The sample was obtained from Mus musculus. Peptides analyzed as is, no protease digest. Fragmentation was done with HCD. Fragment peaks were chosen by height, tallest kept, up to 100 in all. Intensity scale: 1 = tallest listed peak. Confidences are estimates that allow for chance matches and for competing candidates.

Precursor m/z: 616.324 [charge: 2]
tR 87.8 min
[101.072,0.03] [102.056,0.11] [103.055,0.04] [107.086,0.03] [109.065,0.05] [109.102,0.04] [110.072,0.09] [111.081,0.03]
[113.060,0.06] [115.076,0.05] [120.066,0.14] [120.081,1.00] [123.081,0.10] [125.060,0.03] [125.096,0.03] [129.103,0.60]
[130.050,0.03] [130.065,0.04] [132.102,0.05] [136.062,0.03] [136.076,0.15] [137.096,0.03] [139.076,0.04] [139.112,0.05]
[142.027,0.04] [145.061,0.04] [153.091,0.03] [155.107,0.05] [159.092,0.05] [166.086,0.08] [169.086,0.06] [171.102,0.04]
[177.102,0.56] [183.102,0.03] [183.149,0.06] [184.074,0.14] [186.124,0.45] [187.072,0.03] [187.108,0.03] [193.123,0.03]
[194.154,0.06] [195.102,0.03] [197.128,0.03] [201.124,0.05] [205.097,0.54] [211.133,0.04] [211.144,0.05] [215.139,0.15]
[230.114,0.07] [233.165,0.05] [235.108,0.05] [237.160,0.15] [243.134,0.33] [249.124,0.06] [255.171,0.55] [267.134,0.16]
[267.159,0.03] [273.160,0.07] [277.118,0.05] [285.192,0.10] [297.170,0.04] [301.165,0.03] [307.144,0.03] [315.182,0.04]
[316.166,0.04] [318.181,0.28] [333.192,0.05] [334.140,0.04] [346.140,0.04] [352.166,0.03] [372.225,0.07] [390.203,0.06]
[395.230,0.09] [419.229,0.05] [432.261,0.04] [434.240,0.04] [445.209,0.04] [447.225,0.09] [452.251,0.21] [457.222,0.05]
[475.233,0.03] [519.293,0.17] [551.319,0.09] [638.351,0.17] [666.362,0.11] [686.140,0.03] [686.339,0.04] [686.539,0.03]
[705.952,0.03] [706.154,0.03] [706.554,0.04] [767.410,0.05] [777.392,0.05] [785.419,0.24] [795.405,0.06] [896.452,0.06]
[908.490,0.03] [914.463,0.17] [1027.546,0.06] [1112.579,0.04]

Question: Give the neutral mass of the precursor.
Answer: 1230.633 Da, where the mass equals 2 times (m/z − 1.00728).

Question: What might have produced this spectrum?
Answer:
* GFLEFSVGKFT (confidence 99%)

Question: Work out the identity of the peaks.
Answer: 102.06 (y1-H2O), 120.07 (y1), 120.08 (imm F), 177.10 (a2), 186.12 (int(GK)), 187.11 (int(SV)), 205.10 (b2), 215.14 (int(LE-CO)), 235.11 (int(FS)), 243.13 (int(LE)), 249.12 (y2-H2O), 267.13 (y2), 267.16 (y5-H2O++), 277.12 (int(EF)), 285.19 (int(VGK)), 318.18 (b3), 333.19 (int(GKF)), 372.23 (int(SVGK)), 390.20 (int(FLE)), 395.23 (y3), 419.23 (a4), 432.26 (int(VGKF)), 434.24 (y4-H2O), 447.23 (b4), 452.25 (y4), 551.32 (y5), 638.35 (y6), 767.41 (y7-H2O), 785.42 (y7), 896.45 (y8-H2O), 914.46 (y8), 1027.55 (y9), 1112.58 (b10)

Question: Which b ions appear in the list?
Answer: b2, b3, b4 and b10.